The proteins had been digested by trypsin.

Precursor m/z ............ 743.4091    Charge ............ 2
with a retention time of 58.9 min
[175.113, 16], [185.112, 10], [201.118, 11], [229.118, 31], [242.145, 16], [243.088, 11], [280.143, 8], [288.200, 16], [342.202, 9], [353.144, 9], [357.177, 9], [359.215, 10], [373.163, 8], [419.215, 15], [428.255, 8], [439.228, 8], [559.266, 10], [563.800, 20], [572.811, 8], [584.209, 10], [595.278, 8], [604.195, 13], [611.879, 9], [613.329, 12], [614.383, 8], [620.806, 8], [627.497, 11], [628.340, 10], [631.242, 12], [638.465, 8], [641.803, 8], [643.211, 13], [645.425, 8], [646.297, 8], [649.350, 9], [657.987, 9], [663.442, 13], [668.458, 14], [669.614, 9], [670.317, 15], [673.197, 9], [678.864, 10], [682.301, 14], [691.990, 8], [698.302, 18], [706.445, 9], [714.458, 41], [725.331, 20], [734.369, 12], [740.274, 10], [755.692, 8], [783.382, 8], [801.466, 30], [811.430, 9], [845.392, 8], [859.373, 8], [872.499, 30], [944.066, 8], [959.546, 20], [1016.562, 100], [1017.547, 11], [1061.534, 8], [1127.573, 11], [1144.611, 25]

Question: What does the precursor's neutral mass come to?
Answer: Neutral mass = 2 × (m/z − 1.00728) = 1484.804 Da.

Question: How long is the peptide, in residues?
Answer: 14 residues.

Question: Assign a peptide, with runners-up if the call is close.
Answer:
#1 IDLQGSASPVVMLR (confident, 99%)

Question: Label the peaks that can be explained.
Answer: 229.118 -> b2+, 288.200 -> y2+, 342.202 -> b3+, 357.177 -> int(DLQ), 563.800 -> y11-H2O++, 572.811 -> y11++, 801.466 -> y7+, 872.499 -> y8+, 959.546 -> y9+, 1016.562 -> y10+, 1127.573 -> y11-NH3+, 1144.611 -> y11+

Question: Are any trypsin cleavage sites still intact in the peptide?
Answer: Zero.